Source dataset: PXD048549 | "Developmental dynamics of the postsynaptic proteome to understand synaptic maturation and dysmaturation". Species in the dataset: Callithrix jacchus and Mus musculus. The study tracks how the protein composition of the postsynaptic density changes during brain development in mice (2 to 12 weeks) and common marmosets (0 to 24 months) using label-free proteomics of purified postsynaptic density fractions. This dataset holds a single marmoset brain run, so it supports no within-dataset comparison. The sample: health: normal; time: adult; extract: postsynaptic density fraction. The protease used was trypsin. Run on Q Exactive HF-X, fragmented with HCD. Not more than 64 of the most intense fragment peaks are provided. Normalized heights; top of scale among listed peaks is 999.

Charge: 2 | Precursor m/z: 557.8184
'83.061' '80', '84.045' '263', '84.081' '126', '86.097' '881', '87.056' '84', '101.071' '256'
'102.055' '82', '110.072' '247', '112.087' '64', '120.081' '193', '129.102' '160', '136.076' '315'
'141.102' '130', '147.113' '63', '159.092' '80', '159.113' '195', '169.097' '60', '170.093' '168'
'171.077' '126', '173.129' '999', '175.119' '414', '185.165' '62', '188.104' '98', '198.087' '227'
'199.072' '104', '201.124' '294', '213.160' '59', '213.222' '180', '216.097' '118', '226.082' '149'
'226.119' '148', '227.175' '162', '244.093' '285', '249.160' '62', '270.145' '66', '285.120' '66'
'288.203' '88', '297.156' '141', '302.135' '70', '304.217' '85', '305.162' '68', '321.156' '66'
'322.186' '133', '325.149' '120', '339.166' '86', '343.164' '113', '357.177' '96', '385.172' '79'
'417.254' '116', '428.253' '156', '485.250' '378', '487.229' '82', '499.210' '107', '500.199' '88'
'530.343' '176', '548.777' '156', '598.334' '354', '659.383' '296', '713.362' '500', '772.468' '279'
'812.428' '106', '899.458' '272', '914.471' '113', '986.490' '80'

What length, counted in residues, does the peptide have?
Number of residues: 9.

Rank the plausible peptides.
ENVLEINKR (probable, 90%)

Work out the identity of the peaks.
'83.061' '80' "unassigned", '84.045' '263' "imm(E-18)", '84.081' '126' "imm(K-17)", '86.097' '881' "imm(L/I)", '87.056' '84' "imm(N)", '101.071' '256' "unassigned"
'102.055' '82' "a1", '110.072' '247' "unassigned", '112.087' '64' "imm(R-17)", '120.081' '193' "unassigned", '129.102' '160' "unassigned", '136.076' '315' "unassigned"
'141.102' '130' "unassigned", '147.113' '63' "unassigned", '159.092' '80' "unassigned", '159.113' '195' "unassigned", '169.097' '60' "unassigned", '170.093' '168' "unassigned"
'171.077' '126' "unassigned", '173.129' '999' "unassigned", '175.119' '414' "y1", '185.165' '62' "unassigned", '188.104' '98' "unassigned", '198.087' '227' "unassigned"
'199.072' '104' "unassigned", '201.124' '294' "unassigned", '213.160' '59' "unassigned", '213.222' '180' "unassigned", '216.097' '118' "a2", '226.082' '149' "b2-18"
'226.119' '148' "unassigned", '227.175' '162' "unassigned", '244.093' '285' "b2", '249.160' '62' "unassigned", '270.145' '66' "unassigned", '285.120' '66' "unassigned"
'288.203' '88' "unassigned", '297.156' '141' "unassigned", '302.135' '70' "unassigned", '304.217' '85' "unassigned", '305.162' '68' "unassigned", '321.156' '66' "unassigned"
'322.186' '133' "unassigned", '325.149' '120' "b3-18", '339.166' '86' "internal EIN-18", '343.164' '113' "b3", '357.177' '96' "internal EIN", '385.172' '79' "unassigned"
'417.254' '116' "y3", '428.253' '156' "unassigned", '485.250' '378' "unassigned", '487.229' '82' "unassigned", '499.210' '107' "unassigned", '500.199' '88' "unassigned"
'530.343' '176' "y4", '548.777' '156' "unassigned", '598.334' '354' "unassigned", '659.383' '296' "y5", '713.362' '500' "unassigned", '772.468' '279' "y6"
'812.428' '106' "unassigned", '899.458' '272' "unassigned", '914.471' '113' "unassigned", '986.490' '80' "unassigned"

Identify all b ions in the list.
b2 and b3.

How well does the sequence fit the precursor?
With a calculated m/z of 557.8144, the error comes to +7.2 ppm.